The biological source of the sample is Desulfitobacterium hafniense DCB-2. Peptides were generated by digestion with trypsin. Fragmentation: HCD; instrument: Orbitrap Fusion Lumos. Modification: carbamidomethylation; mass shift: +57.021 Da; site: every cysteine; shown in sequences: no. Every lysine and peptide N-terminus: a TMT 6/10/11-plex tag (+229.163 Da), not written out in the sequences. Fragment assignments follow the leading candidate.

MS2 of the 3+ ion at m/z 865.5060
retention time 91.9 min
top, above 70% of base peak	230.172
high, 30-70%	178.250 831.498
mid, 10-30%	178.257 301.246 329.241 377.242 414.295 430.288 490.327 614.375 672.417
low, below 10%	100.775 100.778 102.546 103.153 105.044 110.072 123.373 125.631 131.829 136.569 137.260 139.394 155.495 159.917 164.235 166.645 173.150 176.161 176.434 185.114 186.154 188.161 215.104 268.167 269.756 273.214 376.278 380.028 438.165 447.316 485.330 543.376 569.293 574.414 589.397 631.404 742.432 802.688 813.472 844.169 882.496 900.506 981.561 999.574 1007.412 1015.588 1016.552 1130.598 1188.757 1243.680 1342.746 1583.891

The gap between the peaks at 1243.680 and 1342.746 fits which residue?
Gap: 99.066 | Match: valine (V) | Residue mass: 99.068

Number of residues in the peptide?
Number of residues: 17.

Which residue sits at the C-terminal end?
Lysine, written K.

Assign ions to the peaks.
- 376.278: y1
- 447.316: y2
- 329.241: b1
- 430.288: b2
- 543.376: b3
- 672.417: b4
- 1016.552: b7
- 1130.598: b8
- 1243.680: b9
- 1342.746: b10
- 831.498: y6-CH4SO
- 1188.757: y7-CH4SO
- 301.246: a1
- 844.169: precursor-CH4SO+++
- 230.172: cleaved tag

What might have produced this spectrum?
VTIENTENLVKPGM(+15.99)FAK [99%]

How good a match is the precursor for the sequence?
The calculated value is m/z 865.4992, and the resulting error is +7.8 ppm.

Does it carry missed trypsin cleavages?
Missed cleavages: none.